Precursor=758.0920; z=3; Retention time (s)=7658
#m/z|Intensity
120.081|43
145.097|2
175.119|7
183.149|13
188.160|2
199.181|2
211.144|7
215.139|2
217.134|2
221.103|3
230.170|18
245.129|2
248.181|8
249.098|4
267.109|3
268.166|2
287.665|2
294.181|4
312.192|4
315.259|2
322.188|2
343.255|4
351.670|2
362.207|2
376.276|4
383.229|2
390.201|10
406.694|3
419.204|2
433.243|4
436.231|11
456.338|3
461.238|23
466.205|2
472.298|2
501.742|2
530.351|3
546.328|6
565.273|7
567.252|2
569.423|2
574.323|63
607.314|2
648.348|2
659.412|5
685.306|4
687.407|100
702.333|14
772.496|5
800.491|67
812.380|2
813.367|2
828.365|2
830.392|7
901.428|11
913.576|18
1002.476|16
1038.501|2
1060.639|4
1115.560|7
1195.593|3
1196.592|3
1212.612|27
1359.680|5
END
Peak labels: 175.119 [y(1)], 322.188 [y(2)], 436.231 [y(3)], 565.273 [y(4)], 702.333 [y(5)], 351.670 [y(5)++], 830.392 [y(6)], 901.428 [y(7)], 1002.476 [y(8)], 501.742 [y(8)++], 1115.560 [y(9)], 1212.612 [y(10)], 1359.680 [y(11)], 390.201 [b(1)], 461.238 [b(2)], 574.323 [b(3)], 687.407 [b(4)], 800.491 [b(5)], 913.576 [b(6)], 1060.639 [b(7)], 419.204 [y(3)-NH3], 685.306 [y(5)-NH3], 812.380 [y(6)-H2O], 813.367 [y(6)-NH3], 406.694 [y(6)-H2O++], 1195.593 [y(10)-NH3], 362.207 [a(1)], 433.243 [a(2)], 546.328 [a(3)], 659.412 [a(4)], 772.496 [a(5)], 183.149 [int PL-CO], 211.144 [int PL], 215.139 [int LT], 217.134 [int FP-CO], 245.129 [int FP], 249.098 [int HE-H2O], 267.109 [int HE], 294.181 [int PLT-H2O], 312.192 [int PLT], 383.229 [int PLTA], 466.205 [int AQHE], 648.348 [int PLTAQH], 120.081 [F immonium], 230.170 [intact tag], 1196.592 [y(10)-NH3 13C]
Matches:
#1 (+229.16)-C(+57.02)ALLLLFPLTAQHENFR (firm)
PTMs: a TMT 6/10/11-plex tag on the N-terminus and carbamidomethylation on C1
Elemental formula: C102[13C]4H167N26[15N]O26S
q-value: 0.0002
From protein: Ubiquitin carboxyl-terminal hydrolase isozyme L1 (Uchl1, Q9R0P9)
Observed mass: 2271.254 Da
Stretches of unproven order: none

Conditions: The biological source of the sample is Mus musculus. The sample: material: spinal cord, Triton X-100 insoluble fraction; extract: 0.5% Triton X-100 insoluble fraction. The proteins had been digested by trypsin. The mass spectrometer used for acquisition was Orbitrap Fusion Lumos.